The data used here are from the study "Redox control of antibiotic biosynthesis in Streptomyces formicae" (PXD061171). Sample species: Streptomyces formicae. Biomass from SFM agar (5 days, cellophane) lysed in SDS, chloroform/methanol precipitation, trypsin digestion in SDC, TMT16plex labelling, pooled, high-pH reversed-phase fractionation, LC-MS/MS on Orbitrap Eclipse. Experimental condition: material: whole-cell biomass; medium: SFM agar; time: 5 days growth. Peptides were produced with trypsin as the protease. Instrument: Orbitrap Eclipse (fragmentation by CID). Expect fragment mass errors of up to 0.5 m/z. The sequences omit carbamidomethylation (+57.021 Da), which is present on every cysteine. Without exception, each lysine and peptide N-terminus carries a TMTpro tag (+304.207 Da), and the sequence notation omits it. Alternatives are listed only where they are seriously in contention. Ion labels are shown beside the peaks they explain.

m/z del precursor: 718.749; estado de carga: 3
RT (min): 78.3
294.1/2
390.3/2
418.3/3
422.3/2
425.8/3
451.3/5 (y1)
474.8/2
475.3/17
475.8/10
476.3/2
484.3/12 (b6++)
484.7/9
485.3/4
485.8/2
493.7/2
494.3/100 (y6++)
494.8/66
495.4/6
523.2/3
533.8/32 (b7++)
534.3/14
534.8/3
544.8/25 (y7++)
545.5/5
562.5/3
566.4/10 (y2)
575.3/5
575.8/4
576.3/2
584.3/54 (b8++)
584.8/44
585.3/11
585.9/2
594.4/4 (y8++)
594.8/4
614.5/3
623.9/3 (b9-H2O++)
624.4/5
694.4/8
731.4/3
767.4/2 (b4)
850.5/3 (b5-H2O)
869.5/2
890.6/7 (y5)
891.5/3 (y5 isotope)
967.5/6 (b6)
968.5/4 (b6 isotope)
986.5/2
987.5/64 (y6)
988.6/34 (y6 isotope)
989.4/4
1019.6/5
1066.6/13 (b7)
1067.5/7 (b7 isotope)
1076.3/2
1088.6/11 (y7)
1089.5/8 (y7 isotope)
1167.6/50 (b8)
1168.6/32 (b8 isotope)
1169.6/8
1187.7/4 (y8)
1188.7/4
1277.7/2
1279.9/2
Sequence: SVEFTVVTPPVQDK
Probability: 99%
Mods: only the fixed ones | Intensity explained: 64% | Backbone bonds with an ion: 7 of 13 | Source protein: Glycosyl hydrolase (KY5_7052c, A0A291QJS6) | Protein's organism: Streptomyces formicae